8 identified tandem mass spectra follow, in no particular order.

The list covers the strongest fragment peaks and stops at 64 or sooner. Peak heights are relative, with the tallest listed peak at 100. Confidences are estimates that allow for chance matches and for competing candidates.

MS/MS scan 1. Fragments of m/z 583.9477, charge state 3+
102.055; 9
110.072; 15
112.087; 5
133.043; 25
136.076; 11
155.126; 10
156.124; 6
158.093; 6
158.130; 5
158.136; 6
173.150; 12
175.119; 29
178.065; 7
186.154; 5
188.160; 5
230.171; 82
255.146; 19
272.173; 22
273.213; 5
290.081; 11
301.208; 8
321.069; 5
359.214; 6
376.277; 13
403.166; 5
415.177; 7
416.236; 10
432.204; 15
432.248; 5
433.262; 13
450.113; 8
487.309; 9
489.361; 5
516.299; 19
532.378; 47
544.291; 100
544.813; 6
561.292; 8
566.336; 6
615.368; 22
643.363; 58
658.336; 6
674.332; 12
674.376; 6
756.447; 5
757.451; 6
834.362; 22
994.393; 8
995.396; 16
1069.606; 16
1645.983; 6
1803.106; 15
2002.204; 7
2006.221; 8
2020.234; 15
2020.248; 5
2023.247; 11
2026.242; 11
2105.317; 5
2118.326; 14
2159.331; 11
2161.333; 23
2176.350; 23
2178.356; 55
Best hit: (+229.16)-EGQVLC(+57.02)C(+57.02)ELC(+57.02)PR, probability 0.99
Observed mass: 1748.821 Da
Peak annotations:
102.055; 9 imm. E
110.072; 15 ?
112.087; 5 imm. R-NH3
133.043; 25 imm. C(cam)
136.076; 11 ?
155.126; 10 ?
156.124; 6 ?
158.093; 6 y1-NH3
158.130; 5 ?
158.136; 6 ?
173.150; 12 ?
175.119; 29 y1
178.065; 7 ?
186.154; 5 ?
188.160; 5 ?
230.171; 82 cleaved tag
255.146; 19 y2-NH3
272.173; 22 y2
273.213; 5 ?
290.081; 11 ?
301.208; 8 ?
321.069; 5 ?
359.214; 6 b1
376.277; 13 ?
403.166; 5 internal C(+57.02)EL
415.177; 7 y3-NH3
416.236; 10 b2
432.204; 15 y3
432.248; 5 ?
433.262; 13 ?
450.113; 8 internal C(+57.02)C(+57.02)E
487.309; 9 ?
489.361; 5 ?
516.299; 19 a3
532.378; 47 ?
544.291; 100 b3
544.813; 6 ?
561.292; 8 ?
566.336; 6 ?
615.368; 22 a4
643.363; 58 b4
658.336; 6 ?
674.332; 12 y5
674.376; 6 ?
756.447; 5 b5
757.451; 6 ?
834.362; 22 y6
994.393; 8 y7
995.396; 16 ?
1069.606; 16 ?
1645.983; 6 ?
1803.106; 15 ?
2002.204; 7 ?
2006.221; 8 ?
2020.234; 15 ?
2020.248; 5 ?
2023.247; 11 ?
2026.242; 11 ?
2105.317; 5 ?
2118.326; 14 ?
2159.331; 11 ?
2161.333; 23 ?
2176.350; 23 ?
2178.356; 55 ?

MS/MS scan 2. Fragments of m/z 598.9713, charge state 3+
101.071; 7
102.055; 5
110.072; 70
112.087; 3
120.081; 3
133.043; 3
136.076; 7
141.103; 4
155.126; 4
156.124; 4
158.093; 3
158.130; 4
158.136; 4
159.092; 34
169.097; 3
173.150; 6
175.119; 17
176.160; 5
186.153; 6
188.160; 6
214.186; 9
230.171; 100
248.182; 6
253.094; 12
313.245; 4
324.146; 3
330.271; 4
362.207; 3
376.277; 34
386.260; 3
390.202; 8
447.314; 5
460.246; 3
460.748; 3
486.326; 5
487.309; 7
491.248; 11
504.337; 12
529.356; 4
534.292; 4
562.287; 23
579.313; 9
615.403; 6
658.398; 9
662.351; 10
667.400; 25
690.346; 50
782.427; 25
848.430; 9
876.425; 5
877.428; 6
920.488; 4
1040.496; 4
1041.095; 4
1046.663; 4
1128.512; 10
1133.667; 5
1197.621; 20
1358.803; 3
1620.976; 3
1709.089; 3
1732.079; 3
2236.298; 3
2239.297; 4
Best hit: (+229.16)-C(+57.02)TAQWHDYQK(+229.16), probability 0.99
Observed mass: 1793.892 Da
Peak annotations:
101.071; 7 imm. Q
102.055; 5 ?
110.072; 70 imm. H
112.087; 3 ?
120.081; 3 ?
133.043; 3 imm. C(cam)
136.076; 7 imm. Y
141.103; 4 ?
155.126; 4 ?
156.124; 4 ?
158.093; 3 ?
158.130; 4 ?
158.136; 4 ?
159.092; 34 imm. W
169.097; 3 ?
173.150; 6 ?
175.119; 17 ?
176.160; 5 ?
186.153; 6 ?
188.160; 6 ?
214.186; 9 ?
230.171; 100 cleaved tag
248.182; 6 ?
253.094; 12 internal HD
313.245; 4 ?
324.146; 3 internal WH
330.271; 4 ?
362.207; 3 a1
376.277; 34 y1
386.260; 3 ?
390.202; 8 b1
447.314; 5 ?
460.246; 3 y5^2
460.748; 3 y5^2 13C
486.326; 5 y2-H2O
487.309; 7 y2-NH3
491.248; 11 b2
504.337; 12 y2
529.356; 4 ?
534.292; 4 a3
562.287; 23 b3
579.313; 9 ?
615.403; 6 ?
658.398; 9 ?
662.351; 10 a4
667.400; 25 y3
690.346; 50 b4
782.427; 25 y4
848.430; 9 a5
876.425; 5 b5
877.428; 6 ?
920.488; 4 ?
1040.496; 4 ?
1041.095; 4 ?
1046.663; 4 ?
1128.512; 10 b7
1133.667; 5 ?
1197.621; 20 ?
1358.803; 3 ?
1620.976; 3 ?
1709.089; 3 ?
1732.079; 3 ?
2236.298; 3 ?
2239.297; 4 ?

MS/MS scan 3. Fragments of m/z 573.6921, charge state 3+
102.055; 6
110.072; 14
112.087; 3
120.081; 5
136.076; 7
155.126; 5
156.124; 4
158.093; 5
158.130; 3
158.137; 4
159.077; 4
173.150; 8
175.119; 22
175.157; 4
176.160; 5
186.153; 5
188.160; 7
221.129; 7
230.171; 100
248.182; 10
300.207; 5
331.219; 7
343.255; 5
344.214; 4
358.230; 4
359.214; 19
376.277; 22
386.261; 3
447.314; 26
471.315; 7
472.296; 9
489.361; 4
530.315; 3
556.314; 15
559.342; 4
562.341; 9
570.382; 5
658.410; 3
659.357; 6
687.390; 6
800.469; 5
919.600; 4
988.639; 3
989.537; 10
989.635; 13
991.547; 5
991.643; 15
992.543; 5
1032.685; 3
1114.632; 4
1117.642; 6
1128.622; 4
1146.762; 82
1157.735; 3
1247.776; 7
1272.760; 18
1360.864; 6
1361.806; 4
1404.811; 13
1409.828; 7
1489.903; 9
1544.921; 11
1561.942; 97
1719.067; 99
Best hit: (+229.16)-EITNLK(+229.16)DAK(+229.16), probability 0.99
Observed mass: 1718.054 Da
Peak annotations:
102.055; 6 imm. E
110.072; 14 ?
112.087; 3 ?
120.081; 5 ?
136.076; 7 ?
155.126; 5 ?
156.124; 4 ?
158.093; 5 ?
158.130; 3 ?
158.137; 4 ?
159.077; 4 ?
173.150; 8 ?
175.119; 22 ?
175.157; 4 ?
176.160; 5 ?
186.153; 5 ?
188.160; 7 ?
221.129; 7 ?
230.171; 100 cleaved tag
248.182; 10 ?
300.207; 5 ?
331.219; 7 a1
343.255; 5 ?
344.214; 4 ?
358.230; 4 ?
359.214; 19 b1
376.277; 22 y1
386.261; 3 ?
447.314; 26 y2
471.315; 7 ?
472.296; 9 b2
489.361; 4 ?
530.315; 3 ?
556.314; 15 ?
559.342; 4 ?
562.341; 9 y3
570.382; 5 ?
658.410; 3 ?
659.357; 6 ?
687.390; 6 b4
800.469; 5 b5
919.600; 4 y4
988.639; 3 ?
989.537; 10 ?
989.635; 13 ?
991.547; 5 ?
991.643; 15 ?
992.543; 5 ?
1032.685; 3 y5
1114.632; 4 ?
1117.642; 6 ?
1128.622; 4 ?
1146.762; 82 ?
1157.735; 3 b6
1247.776; 7 y7
1272.760; 18 b7
1360.864; 6 y8
1361.806; 4 ?
1404.811; 13 ?
1409.828; 7 ?
1489.903; 9 ?
1544.921; 11 ?
1561.942; 97 ?
1719.067; 99 parent

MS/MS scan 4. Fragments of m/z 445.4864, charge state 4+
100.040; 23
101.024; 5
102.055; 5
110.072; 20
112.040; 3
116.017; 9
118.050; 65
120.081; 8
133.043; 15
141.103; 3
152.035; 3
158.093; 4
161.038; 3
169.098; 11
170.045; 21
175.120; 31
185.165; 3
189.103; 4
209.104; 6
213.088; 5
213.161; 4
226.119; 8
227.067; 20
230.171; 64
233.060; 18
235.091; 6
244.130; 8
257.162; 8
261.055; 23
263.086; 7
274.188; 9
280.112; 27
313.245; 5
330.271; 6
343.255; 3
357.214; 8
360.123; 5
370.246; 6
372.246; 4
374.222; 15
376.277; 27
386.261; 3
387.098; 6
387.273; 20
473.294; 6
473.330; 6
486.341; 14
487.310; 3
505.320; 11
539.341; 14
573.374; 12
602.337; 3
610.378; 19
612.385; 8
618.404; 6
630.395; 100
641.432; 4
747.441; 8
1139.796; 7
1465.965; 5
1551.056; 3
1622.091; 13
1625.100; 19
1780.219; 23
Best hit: (+42.01)-SDK(+229.16)PDM(+15.99)AEIEK(+229.16), probability 0.90
Observed mass: 1777.916 Da
Peak annotations:
100.040; 23 ?
101.024; 5 ?
102.055; 5 a1
110.072; 20 ?
112.040; 3 ?
116.017; 9 ?
118.050; 65 ?
120.081; 8 ?
133.043; 15 ?
141.103; 3 ?
152.035; 3 ?
158.093; 4 ?
161.038; 3 ?
169.098; 11 ?
170.045; 21 ?
175.120; 31 ?
185.165; 3 ?
189.103; 4 ?
209.104; 6 ?
213.088; 5 ?
213.161; 4 ?
226.119; 8 ?
227.067; 20 b2-H2O
230.171; 64 cleaved tag
233.060; 18 ?
235.091; 6 ?
244.130; 8 ?
257.162; 8 ?
261.055; 23 ?
263.086; 7 ?
274.188; 9 ?
280.112; 27 ?
313.245; 5 ?
330.271; 6 ?
343.255; 3 ?
357.214; 8 ?
360.123; 5 ?
370.246; 6 ?
372.246; 4 ?
374.222; 15 ?
376.277; 27 y1
386.261; 3 ?
387.098; 6 ?
387.273; 20 ?
473.294; 6 ?
473.330; 6 ?
486.341; 14 ?
487.310; 3 y2-H2O
505.320; 11 y2
539.341; 14 ?
573.374; 12 ?
602.337; 3 b3
610.378; 19 ?
612.385; 8 ?
618.404; 6 y3
630.395; 100 ?
641.432; 4 ?
747.441; 8 y4
1139.796; 7 ?
1465.965; 5 ?
1551.056; 3 ?
1622.091; 13 ?
1625.100; 19 ?
1780.219; 23 ?

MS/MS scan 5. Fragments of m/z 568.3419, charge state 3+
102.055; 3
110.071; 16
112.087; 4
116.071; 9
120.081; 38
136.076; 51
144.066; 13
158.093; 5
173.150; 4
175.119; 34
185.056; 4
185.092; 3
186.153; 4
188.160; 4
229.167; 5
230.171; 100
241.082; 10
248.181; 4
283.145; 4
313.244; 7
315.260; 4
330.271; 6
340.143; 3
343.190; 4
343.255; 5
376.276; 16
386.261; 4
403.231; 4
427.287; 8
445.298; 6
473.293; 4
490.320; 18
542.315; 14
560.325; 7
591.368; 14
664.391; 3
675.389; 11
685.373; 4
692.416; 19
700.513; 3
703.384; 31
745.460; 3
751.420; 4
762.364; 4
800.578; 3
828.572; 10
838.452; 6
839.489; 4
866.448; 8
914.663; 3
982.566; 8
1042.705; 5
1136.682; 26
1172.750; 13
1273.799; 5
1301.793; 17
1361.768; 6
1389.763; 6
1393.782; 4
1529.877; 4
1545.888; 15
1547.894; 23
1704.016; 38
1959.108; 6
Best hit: (+229.16)-IK(+229.16)QITEEVER, probability 0.90
Observed mass: 1702.004 Da
Peak annotations:
102.055; 3 imm. E
110.071; 16 ?
112.087; 4 imm. R-NH3
116.071; 9 ?
120.081; 38 ?
136.076; 51 ?
144.066; 13 ?
158.093; 5 y1-NH3
173.150; 4 ?
175.119; 34 y1
185.056; 4 ?
185.092; 3 ?
186.153; 4 ?
188.160; 4 ?
229.167; 5 ?
230.171; 100 cleaved tag
241.082; 10 ?
248.181; 4 ?
283.145; 4 ?
313.244; 7 ?
315.260; 4 a1
330.271; 6 ?
340.143; 3 ?
343.190; 4 ?
343.255; 5 b1
376.276; 16 ?
386.261; 4 ?
403.231; 4 y3
427.287; 8 ?
445.298; 6 ?
473.293; 4 ?
490.320; 18 ?
542.315; 14 ?
560.325; 7 ?
591.368; 14 ?
664.391; 3 ?
675.389; 11 ?
685.373; 4 ?
692.416; 19 ?
700.513; 3 b2
703.384; 31 ?
745.460; 3 ?
751.420; 4 ?
762.364; 4 y6
800.578; 3 a3
828.572; 10 b3
838.452; 6 ?
839.489; 4 ?
866.448; 8 ?
914.663; 3 ?
982.566; 8 ?
1042.705; 5 b5
1136.682; 26 ?
1172.750; 13 ?
1273.799; 5 ?
1301.793; 17 ?
1361.768; 6 ?
1389.763; 6 ?
1393.782; 4 ?
1529.877; 4 ?
1545.888; 15 ?
1547.894; 23 ?
1704.016; 38 ?
1959.108; 6 ?

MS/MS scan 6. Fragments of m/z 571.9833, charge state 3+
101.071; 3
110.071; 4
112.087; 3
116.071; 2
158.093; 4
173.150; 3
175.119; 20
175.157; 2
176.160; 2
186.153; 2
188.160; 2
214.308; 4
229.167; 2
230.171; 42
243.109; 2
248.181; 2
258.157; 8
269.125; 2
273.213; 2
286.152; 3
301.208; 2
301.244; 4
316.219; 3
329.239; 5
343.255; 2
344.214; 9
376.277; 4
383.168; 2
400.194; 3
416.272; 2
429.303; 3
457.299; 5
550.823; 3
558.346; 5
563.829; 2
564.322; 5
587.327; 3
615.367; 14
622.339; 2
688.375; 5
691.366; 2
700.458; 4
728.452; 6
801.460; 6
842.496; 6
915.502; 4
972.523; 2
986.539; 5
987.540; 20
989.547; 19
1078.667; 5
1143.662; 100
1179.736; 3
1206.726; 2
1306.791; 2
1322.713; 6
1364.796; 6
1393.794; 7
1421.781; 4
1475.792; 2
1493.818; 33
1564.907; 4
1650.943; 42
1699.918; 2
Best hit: (+229.16)-VSFTGK(+229.16)QGEM(+15.99)R, probability 0.90
Observed mass: 1712.928 Da
Peak annotations:
101.071; 3 imm. Q
110.071; 4 ?
112.087; 3 imm. R-NH3
116.071; 2 ?
158.093; 4 y1-NH3
173.150; 3 ?
175.119; 20 y1
175.157; 2 ?
176.160; 2 ?
186.153; 2 ?
188.160; 2 ?
214.308; 4 ?
229.167; 2 ?
230.171; 42 cleaved tag
243.109; 2 ?
248.181; 2 ?
258.157; 8 y2-CH4SO
269.125; 2 ?
273.213; 2 ?
286.152; 3 ?
301.208; 2 ?
301.244; 4 a1
316.219; 3 ?
329.239; 5 b1
343.255; 2 ?
344.214; 9 ?
376.277; 4 ?
383.168; 2 ?
400.194; 3 ?
416.272; 2 b2
429.303; 3 ?
457.299; 5 ?
550.823; 3 ?
558.346; 5 ?
563.829; 2 ?
564.322; 5 ?
587.327; 3 ?
615.367; 14 ?
622.339; 2 ?
688.375; 5 ?
691.366; 2 ?
700.458; 4 ?
728.452; 6 ?
801.460; 6 ?
842.496; 6 ?
915.502; 4 ?
972.523; 2 ?
986.539; 5 ?
987.540; 20 ?
989.547; 19 ?
1078.667; 5 b6
1143.662; 100 ?
1179.736; 3 ?
1206.726; 2 b7
1306.791; 2 ?
1322.713; 6 ?
1364.796; 6 ?
1393.794; 7 ?
1421.781; 4 ?
1475.792; 2 ?
1493.818; 33 ?
1564.907; 4 ?
1650.943; 42 ?
1699.918; 2 ?

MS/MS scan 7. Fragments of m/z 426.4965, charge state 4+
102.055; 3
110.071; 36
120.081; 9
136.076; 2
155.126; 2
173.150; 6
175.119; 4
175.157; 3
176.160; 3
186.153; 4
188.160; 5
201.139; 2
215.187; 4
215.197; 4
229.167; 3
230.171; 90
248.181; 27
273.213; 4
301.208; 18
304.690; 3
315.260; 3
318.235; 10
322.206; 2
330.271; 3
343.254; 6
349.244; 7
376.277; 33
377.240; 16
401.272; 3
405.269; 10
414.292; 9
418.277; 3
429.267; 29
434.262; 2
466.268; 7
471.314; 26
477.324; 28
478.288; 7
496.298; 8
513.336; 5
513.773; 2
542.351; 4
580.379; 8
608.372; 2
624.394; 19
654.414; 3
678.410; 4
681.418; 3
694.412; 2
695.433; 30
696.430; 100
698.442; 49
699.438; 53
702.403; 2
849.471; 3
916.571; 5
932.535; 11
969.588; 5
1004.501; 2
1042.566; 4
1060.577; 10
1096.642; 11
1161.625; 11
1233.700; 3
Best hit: (+229.16)-AQLTEFRDHK(+229.16), probability 0.99
Observed mass: 1701.957 Da
Peak annotations:
102.055; 3 imm. E
110.071; 36 imm. H
120.081; 9 imm. F
136.076; 2 ?
155.126; 2 ?
173.150; 6 ?
175.119; 4 ?
175.157; 3 ?
176.160; 3 ?
186.153; 4 ?
188.160; 5 ?
201.139; 2 ?
215.187; 4 ?
215.197; 4 ?
229.167; 3 ?
230.171; 90 cleaved tag
248.181; 27 ?
273.213; 4 a1
301.208; 18 b1
304.690; 3 ?
315.260; 3 ?
318.235; 10 ?
322.206; 2 ?
330.271; 3 ?
343.254; 6 ?
349.244; 7 ?
376.277; 33 y1
377.240; 16 ?
401.272; 3 a2
405.269; 10 ?
414.292; 9 ?
418.277; 3 ?
429.267; 29 b2
434.262; 2 ?
466.268; 7 y5^2
471.314; 26 ?
477.324; 28 ?
478.288; 7 ?
496.298; 8 ?
513.336; 5 y2
513.773; 2 ?
542.351; 4 b3
580.379; 8 ?
608.372; 2 ?
624.394; 19 ?
654.414; 3 ?
678.410; 4 ?
681.418; 3 ?
694.412; 2 ?
695.433; 30 ?
696.430; 100 ?
698.442; 49 ?
699.438; 53 ?
702.403; 2 ?
849.471; 3 ?
916.571; 5 ?
932.535; 11 ?
969.588; 5 ?
1004.501; 2 ?
1042.566; 4 y6-H2O
1060.577; 10 y6
1096.642; 11 ?
1161.625; 11 y7
1233.700; 3 ?

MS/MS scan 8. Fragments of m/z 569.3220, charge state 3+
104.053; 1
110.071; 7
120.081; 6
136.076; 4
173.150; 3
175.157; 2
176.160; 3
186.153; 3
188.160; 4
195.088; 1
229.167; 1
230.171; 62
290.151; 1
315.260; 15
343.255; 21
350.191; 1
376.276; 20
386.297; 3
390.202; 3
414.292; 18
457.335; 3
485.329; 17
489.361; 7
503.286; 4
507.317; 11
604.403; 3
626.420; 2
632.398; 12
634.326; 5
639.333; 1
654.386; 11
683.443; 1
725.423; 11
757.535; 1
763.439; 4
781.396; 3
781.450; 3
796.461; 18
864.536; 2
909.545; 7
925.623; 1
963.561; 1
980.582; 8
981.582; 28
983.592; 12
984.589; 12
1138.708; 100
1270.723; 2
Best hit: (+229.16)-C(+57.02)IMFLEGHLK(+229.16), probability 0.90
Observed mass: 1704.944 Da
Peak annotations:
104.053; 1 imm. M
110.071; 7 imm. H
120.081; 6 imm. F
136.076; 4 ?
173.150; 3 ?
175.157; 2 ?
176.160; 3 ?
186.153; 3 ?
188.160; 4 ?
195.088; 1 ?
229.167; 1 ?
230.171; 62 cleaved tag
290.151; 1 ?
315.260; 15 ?
343.255; 21 ?
350.191; 1 ?
376.276; 20 y1
386.297; 3 ?
390.202; 3 b1
414.292; 18 ?
457.335; 3 ?
485.329; 17 ?
489.361; 7 y2
503.286; 4 b2
507.317; 11 ?
604.403; 3 ?
626.420; 2 y3
632.398; 12 ?
634.326; 5 b3
639.333; 1 ?
654.386; 11 ?
683.443; 1 y4
725.423; 11 ?
757.535; 1 ?
763.439; 4 ?
781.396; 3 b4
781.450; 3 ?
796.461; 18 ?
864.536; 2 ?
909.545; 7 ?
925.623; 1 ?
963.561; 1 ?
980.582; 8 ?
981.582; 28 ?
983.592; 12 ?
984.589; 12 ?
1138.708; 100 ?
1270.723; 2 ?

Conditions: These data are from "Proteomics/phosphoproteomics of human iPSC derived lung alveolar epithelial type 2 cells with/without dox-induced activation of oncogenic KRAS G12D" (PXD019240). Material from Homo sapiens was analysed. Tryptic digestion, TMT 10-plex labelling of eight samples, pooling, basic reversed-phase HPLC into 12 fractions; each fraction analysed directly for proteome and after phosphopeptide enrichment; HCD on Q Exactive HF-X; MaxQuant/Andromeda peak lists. Proteins were digested with trypsin. Mass spectrometer used: Q Exactive HF-X. Fragment peaks have been charge-reduced to 1+ wherever their charge could be determined.